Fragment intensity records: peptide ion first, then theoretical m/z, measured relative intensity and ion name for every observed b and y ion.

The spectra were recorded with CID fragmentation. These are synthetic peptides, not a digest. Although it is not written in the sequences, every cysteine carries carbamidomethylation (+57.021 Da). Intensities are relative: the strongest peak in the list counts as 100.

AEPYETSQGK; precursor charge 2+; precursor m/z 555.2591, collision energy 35
#1 201.087 4 b2+
#2 455.219 100 y8++
#3 520.273 2 y5+
#4 649.315 2 y6+
#5 909.431 18 y8+

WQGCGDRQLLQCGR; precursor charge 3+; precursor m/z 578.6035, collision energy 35
#1 315.145 11 b2+
#2 317.160 1 y5++
#3 392.171 3 y3+
#4 430.677 1 b7++
#5 494.706 1 b8++
#6 515.782 8 y8++
#7 520.230 10 y4+
#8 532.197 1 b4+
#9 551.248 3 b9++
#10 601.807 7 y10++
#11 607.790 2 b10++
#12 633.314 8 y5+
#13 671.820 1 b11++
#14 681.822 4 y11++
#15 710.333 100 y12++
#16 746.398 2 y6+
#17 774.362 18 y13++

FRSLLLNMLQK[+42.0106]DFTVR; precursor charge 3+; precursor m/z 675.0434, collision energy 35
#1 261.655 2 y4++
#2 274.187 9 y2+
#3 304.177 4 b2+
#4 375.235 31 y3+
#5 391.209 2 b3+
#6 404.222 12 y6++
#7 422.756 4 b7++
#8 468.251 21 y7++
#9 488.276 30 b8++
#10 504.293 7 b4+
#11 522.303 36 y4+
#12 524.793 11 y8++
#13 544.818 53 b9++
#14 590.313 20 y9++
#15 608.847 40 b10++
#16 617.377 15 b5+
#17 637.330 77 y5+
#18 647.335 42 y10++
#19 693.900 21 b11++
#20 703.877 9 y11++
#21 730.461 16 b6+
#22 751.413 39 b12++
#23 760.419 6 y12++
#24 807.436 63 y6+
#25 816.961 7 y13++
#26 824.948 39 b13++
#27 844.504 23 b7+
#28 860.477 3 y14++
#29 875.471 31 b14++
#30 925.006 32 b15++
#31 935.495 100 y7+
#32 938.527 4 y15++
#33 975.544 35 b8+
#34 1048.579 24 y8+
#35 1088.629 12 b9+
#36 1179.619 3 y9+
#37 1216.687 6 b10+
#38 1293.662 2 y10+